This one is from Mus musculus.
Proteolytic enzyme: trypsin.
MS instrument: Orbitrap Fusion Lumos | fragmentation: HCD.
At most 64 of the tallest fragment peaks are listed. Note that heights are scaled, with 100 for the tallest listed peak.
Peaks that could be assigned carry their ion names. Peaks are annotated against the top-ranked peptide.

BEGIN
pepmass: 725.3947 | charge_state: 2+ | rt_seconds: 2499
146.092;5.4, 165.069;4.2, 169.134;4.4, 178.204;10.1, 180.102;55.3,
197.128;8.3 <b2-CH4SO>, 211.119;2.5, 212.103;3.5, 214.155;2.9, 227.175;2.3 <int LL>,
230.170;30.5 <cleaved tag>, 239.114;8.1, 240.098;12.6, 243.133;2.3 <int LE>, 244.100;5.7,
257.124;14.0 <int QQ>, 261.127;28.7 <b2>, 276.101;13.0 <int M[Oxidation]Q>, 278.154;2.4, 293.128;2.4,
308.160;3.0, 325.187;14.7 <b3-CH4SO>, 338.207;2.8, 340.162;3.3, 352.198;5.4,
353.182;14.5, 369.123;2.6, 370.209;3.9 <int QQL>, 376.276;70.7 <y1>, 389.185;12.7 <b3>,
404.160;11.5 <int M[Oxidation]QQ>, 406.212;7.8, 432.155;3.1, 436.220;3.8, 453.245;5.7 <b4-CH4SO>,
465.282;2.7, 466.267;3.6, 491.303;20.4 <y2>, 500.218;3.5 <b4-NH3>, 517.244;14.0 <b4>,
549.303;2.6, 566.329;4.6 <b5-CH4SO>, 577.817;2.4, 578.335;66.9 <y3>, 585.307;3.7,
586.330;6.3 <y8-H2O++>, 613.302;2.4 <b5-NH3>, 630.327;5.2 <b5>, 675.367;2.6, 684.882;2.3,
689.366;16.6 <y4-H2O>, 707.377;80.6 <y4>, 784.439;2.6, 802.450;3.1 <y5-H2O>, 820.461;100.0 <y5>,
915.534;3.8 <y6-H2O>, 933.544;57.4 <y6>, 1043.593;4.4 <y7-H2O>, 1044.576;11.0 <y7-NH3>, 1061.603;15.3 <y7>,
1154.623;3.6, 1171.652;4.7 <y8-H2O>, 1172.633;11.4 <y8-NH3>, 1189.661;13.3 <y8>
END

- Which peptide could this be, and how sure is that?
  1. LM[Oxidation]QQLLESDK[TMT6plex] (firm)

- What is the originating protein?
  Stalled ribosome sensor GCN1 (Gcn1, E9PVA8), residues 1381 to 1390.

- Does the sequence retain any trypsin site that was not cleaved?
  None.

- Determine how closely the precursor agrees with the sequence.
  Theoretical m/z = 725.3947, thus error = +0.1 ppm.

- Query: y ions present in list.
  y1, y2, y3, y4, y5, y6, y7 and y8.